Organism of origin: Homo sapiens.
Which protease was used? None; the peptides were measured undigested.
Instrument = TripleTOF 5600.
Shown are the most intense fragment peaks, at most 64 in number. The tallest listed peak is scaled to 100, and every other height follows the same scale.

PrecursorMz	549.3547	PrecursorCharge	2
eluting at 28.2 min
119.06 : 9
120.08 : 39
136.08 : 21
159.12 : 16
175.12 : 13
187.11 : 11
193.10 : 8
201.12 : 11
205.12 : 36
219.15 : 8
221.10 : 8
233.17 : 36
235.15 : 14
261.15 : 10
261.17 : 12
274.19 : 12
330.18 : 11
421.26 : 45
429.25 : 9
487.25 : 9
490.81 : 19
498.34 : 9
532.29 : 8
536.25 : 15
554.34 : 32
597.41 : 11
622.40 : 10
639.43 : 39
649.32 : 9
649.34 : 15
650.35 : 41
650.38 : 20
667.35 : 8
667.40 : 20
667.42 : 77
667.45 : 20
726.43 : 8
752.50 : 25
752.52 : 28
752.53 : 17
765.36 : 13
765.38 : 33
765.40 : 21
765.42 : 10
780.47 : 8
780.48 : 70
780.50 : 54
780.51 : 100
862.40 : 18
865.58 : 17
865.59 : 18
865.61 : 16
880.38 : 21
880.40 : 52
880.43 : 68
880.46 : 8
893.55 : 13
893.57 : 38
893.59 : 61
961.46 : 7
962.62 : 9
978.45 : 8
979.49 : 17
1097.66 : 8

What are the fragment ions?
y2-H2O at 187.11, y2 at 205.12, b9++ at 490.81, b5 at 554.34, a6 at 639.43, b6 at 667.42, a7 at 752.52, b7 at 780.51, b8 at 893.59, b9-H2O at 962.62

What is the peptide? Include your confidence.
RIINGIIISV
Est. probability: 99%
Competing matches: -

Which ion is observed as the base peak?
m/z 780.51 corresponds to b7, i.e. the first 7 residues (RIINGII), charge 1+.

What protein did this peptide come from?
Voltage-gated hydrogen channel 1 (HVCN1, Q96D96), residues 211 to 220.

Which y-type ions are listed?
y2.

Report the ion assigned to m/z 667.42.
Identity of m/z 667.42: b6 - the first 6 residues (RIINGI), charge 1+.